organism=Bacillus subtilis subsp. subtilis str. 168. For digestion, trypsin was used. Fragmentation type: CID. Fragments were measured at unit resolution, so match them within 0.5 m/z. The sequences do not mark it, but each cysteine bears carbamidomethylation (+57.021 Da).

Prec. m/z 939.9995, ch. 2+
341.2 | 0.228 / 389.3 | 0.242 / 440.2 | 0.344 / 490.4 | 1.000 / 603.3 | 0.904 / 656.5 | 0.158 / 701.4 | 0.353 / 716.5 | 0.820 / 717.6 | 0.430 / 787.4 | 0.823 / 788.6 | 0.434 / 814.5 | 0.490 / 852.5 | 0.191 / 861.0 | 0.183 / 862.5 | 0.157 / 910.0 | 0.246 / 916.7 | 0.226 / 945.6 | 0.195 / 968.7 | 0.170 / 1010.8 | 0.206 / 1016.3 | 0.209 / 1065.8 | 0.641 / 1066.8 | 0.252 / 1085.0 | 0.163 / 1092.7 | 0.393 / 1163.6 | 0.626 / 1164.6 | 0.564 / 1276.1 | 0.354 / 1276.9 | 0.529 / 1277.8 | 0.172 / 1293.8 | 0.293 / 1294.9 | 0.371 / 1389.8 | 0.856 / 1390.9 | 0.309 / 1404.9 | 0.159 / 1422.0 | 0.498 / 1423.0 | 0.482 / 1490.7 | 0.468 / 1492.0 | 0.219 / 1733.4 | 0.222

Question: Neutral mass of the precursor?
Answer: 1877.984 Da, from (m/z − 1.00728) × 2.

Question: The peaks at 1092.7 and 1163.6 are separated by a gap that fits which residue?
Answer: Between the peaks lies a gap of 70.9, matching alanine (A), for which the residue mass is 71.0.

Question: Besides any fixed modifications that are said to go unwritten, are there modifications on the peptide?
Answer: Yes, the peptide has carbamylation on the N-terminus.

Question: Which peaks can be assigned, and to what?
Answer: {"490.4": "y4", "603.3": "y5", "1389.8": "b12", "787.4": "y7", "716.5": "y6", "1065.8": "y9", "1163.6": "b10", "1164.6": "b10 isotope", "1276.9": "b11", "1422.0": "y12", "814.5": "b7", "1423.0": "y12 isotope", "1490.7": "b13", "788.6": "y7 isotope", "717.6": "y6 isotope", "1092.7": "b9", "701.4": "b6", "440.2": "b4-H2O", "1390.9": "b12 isotope", "1293.8": "y11", "1066.8": "y9 isotope", "389.3": "y3", "341.2": "b3-H2O", "916.7": "y8-H2O", "945.6": "b8", "861.0": "y15++", "1277.8": "b11 isotope", "1404.9": "y12-NH3"}

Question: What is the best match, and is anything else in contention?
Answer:
1. (+43.01)-DISVQDLMFALLTELK - very likely, 90%

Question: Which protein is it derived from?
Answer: Octanoyl-[GcvH]:protein N-octanoyltransferase (lipL, P39648), residues 231 to 246.

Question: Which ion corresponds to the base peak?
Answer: Identity of m/z 490.4: y4 - the last 4 residues (TELK), charge 1+.